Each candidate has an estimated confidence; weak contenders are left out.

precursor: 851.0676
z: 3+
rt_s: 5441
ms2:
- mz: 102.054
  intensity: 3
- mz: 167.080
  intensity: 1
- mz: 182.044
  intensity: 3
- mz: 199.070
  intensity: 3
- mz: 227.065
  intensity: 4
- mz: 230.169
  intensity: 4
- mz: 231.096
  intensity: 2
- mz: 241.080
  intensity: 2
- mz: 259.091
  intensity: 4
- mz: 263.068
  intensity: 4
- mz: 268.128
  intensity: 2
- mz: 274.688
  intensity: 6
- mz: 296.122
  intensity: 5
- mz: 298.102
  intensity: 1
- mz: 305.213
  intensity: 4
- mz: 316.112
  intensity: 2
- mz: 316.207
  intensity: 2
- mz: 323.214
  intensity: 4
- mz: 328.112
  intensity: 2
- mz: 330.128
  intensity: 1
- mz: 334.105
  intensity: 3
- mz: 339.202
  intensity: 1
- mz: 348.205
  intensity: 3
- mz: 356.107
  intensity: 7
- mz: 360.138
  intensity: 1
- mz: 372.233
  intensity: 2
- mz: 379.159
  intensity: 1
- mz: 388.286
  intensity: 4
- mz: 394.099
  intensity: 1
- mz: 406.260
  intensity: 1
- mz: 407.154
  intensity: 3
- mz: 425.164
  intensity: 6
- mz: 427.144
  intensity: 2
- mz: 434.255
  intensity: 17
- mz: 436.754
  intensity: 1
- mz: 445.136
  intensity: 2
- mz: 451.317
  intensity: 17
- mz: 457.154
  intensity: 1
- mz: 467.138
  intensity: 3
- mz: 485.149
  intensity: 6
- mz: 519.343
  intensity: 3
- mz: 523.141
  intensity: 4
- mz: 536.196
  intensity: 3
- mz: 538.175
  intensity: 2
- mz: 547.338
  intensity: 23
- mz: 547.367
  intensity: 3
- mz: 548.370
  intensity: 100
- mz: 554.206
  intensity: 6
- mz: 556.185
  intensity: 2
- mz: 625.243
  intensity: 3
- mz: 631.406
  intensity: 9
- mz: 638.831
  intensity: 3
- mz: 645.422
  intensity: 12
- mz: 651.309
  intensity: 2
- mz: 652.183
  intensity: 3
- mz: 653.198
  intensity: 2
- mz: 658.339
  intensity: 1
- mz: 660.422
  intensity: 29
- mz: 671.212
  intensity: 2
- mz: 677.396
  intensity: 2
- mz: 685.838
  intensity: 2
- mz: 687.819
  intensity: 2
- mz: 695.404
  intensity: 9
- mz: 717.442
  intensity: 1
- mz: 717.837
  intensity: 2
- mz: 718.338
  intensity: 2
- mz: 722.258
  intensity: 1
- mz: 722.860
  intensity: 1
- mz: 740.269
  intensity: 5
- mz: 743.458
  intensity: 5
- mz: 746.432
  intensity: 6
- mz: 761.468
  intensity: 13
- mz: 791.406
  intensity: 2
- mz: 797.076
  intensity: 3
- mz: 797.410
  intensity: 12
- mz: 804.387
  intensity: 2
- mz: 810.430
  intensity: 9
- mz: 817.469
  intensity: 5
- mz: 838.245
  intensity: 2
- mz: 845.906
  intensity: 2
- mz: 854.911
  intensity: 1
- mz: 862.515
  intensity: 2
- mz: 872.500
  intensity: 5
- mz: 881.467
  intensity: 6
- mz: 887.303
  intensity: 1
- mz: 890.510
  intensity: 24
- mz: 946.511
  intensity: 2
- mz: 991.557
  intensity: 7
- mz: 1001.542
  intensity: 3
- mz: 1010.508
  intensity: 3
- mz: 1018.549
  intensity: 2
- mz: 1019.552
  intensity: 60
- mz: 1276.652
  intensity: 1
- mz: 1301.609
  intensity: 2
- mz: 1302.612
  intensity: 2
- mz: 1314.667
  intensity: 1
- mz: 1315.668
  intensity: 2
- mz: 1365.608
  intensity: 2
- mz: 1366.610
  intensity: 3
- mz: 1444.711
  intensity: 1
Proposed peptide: [TMTpro]-EIITEEPS[Phospho]EEEADM[Oxidation]PK[TMTpro] [almost certain, 99%]
Modified residues: a TMTpro tag on the N-terminus, phosphorylation on S8, oxidation on M14 and a TMTpro tag on K16
Theoretical neutral mass: 2550.1945 Da
Precursor error: -5.3 ppm
Matched intensity: 73%
Bond coverage: 12 of 15
Precursor neutral mass: 2550.181 Da
Fragment ions: 451.317 is y1, 548.370 is y2, 274.688 is y2²⁺, 695.404 is y3, 348.205 is y3²⁺, 810.430 is y4, 881.467 is y5, 1010.508 is y6, 434.255 is b1, 547.338 is b2, 660.422 is b3, 761.468 is b4, 890.510 is b5, 1019.552 is b6, 631.406 is y3-CH4SO, 677.396 is y3-H2O, 316.207 is y3-CH4SO²⁺, 746.432 is y4-CH4SO, 817.469 is y5-CH4SO, 946.511 is y6-CH4SO, 717.837 is y10-H3PO4²⁺, 743.458 is b4-H2O, 872.500 is b5-H2O, 1001.542 is b6-H2O, 1314.667 is b9-H3PO4, 406.260 is a1, 519.343 is a2, 862.515 is a5, 991.557 is a6, 231.096 is int. TE, 241.080 is int. EE-H2O, 259.091 is int. EE, 263.068 is int. DM[Oxidation], 298.102 is int. EAD-H2O, 316.112 is int. EAD, 330.128 is int. EEA, 334.105 is int. ADM[Oxidation], 360.138 is int. TEE, 394.099 is int. EPS[Phospho], 523.141 is int. EEPS[Phospho], 652.183 is int. PS[Phospho]EEE, 102.054 is imm E, 305.213 is cleaved tag, 718.338 is y10-H3PO4²⁺ iso1, 1315.668 is b9-H3PO4 iso1

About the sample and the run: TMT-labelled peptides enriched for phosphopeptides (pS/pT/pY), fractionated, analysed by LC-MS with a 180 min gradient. Conditions of this sample: fraction: 6. Proteolysis: trypsin. Fragmented using HCD.